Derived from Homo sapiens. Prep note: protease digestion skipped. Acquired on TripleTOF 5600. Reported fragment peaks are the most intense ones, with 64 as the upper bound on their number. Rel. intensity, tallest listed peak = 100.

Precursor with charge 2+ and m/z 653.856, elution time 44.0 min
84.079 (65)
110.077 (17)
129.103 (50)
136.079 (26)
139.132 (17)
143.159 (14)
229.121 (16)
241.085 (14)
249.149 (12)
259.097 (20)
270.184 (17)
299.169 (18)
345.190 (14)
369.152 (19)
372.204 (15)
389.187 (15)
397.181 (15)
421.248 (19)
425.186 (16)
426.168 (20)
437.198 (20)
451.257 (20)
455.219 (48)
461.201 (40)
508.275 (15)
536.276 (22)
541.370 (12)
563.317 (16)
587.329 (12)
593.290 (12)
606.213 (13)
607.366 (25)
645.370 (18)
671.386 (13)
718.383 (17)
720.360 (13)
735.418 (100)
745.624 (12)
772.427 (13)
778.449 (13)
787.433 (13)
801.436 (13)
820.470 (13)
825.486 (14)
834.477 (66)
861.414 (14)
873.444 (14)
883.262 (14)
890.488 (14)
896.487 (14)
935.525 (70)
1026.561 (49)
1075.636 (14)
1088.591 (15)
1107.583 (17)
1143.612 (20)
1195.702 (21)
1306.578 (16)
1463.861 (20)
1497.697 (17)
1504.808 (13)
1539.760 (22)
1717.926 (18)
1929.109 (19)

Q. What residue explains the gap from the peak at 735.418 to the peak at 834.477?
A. Observed difference: 99.059. Matching residue: valine (V). Residue mass: 99.068.

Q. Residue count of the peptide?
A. It contains 11 residues.

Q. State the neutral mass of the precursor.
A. The expression (m/z − 1.00728) × 2 evaluates to 1305.697 Da.

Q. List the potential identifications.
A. EELTVQVARVY 0.99

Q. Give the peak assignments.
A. 735.418: y6, 935.525: y8, 834.477: y7, 1026.561: b9, 455.219: b4-H2O, 607.366: y5, 259.097: b2, 718.383: y6-NH3, 563.317: b10++, 241.085: b2-H2O

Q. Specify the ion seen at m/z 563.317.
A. m/z 563.317, ion b10++, the first 10 residues (EELTVQVARV), charge 2+.